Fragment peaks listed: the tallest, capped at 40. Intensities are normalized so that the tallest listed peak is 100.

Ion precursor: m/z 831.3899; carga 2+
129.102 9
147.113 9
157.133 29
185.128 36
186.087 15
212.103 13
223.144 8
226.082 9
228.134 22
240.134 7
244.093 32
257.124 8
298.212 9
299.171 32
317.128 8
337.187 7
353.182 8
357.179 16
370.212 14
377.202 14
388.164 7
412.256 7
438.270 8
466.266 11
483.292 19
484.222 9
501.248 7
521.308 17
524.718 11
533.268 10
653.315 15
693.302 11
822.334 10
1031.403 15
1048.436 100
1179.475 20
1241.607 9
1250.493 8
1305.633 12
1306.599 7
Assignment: ALLNAMPEEC(cam)NNTGK
ID confidence: 0.99
Formula: C67H112N20O25S2; Calculated mass: 1660.7549 Da; Precursor error: +6.2 ppm; Explained intensity: 62%; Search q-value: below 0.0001; Source protein: MIR domain-containing protein (CHLRE_16g665450v5, A0A2K3CTW4); Residues: 1849-1863; Neutral mass: 1660.765 Da
Marked peaks: y9 at 1048.436, b2 at 185.128, internal-LNA at 299.171, a2 at 157.133, internal-LN at 228.134, y10 at 1179.475, b5 at 483.292, y9-NH3 at 1031.403, internal-NA at 186.087, y6 at 693.302, y9^2 at 524.718, b5-NH3 at 466.266, y7 at 822.334, y5 at 533.268, y1 at 147.113, y1-H2O at 129.102, b3 at 298.212, internal-NAM at 317.128, b4 at 412.256

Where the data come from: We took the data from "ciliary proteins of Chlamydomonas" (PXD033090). Sample: Chlamydomonas reinhardtii. Sample details: strain: 21gr (CC-1690, mt+); genotype: wild type; material: cilia. Protease: trypsin. Instrument used: Q Exactive HF. Fragmentation used: HCD.